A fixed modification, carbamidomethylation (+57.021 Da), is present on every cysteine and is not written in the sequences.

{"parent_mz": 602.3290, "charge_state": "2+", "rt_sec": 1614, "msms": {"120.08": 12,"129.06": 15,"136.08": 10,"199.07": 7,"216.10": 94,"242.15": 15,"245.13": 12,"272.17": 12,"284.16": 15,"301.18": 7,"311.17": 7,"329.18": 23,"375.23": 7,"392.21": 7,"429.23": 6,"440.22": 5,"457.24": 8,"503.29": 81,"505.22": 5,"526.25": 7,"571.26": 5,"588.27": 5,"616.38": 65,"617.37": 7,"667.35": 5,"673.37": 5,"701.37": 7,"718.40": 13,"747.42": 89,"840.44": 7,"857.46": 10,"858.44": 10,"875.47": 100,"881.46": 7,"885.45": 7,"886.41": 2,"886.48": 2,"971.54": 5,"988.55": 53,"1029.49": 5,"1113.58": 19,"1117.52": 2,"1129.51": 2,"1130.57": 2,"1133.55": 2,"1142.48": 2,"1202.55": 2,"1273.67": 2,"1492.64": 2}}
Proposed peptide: TNIQMIGAISR
Conf.: high, 99%
Also possible: n/a
Mods: none
Calculated mass: 1202.6441 Da
Precursor error: -0.6 ppm
Matched intensity: 77%
Backbone bonds with an ion: 6 of 10
Protein: Cullin-associated NEDD8-dissociated protein 1 (LOC101495236, A0A1S2Y6L4)
Measured neutral mass: 1202.643 Da
Stretches of unproven order: T1-N2, G7-A8, I9-R11
Matched peaks: 375.23: y3, 503.29: y5, 616.38: y6, 747.42: y7, 875.47: y8, 988.55: y9, 216.10: b2, 329.18: b3, 457.24: b4, 588.27: b5, 701.37: b6, 245.13: y2-NH3, 857.46: y8-H2O, 858.44: y8-NH3, 971.54: y9-NH3, 199.07: b2-NH3, 311.17: b3-H2O, 440.22: b4-NH3, 571.26: b5-NH3, 301.18: a3, 673.37: a6, 129.06: int(GA)

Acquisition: The sample under study is from Cicer arietinum. Sample details: material: seed; extract: TiO2 phosphopeptide enrichment. Proteins were digested with trypsin. Instrument of acquisition: TripleTOF 6600.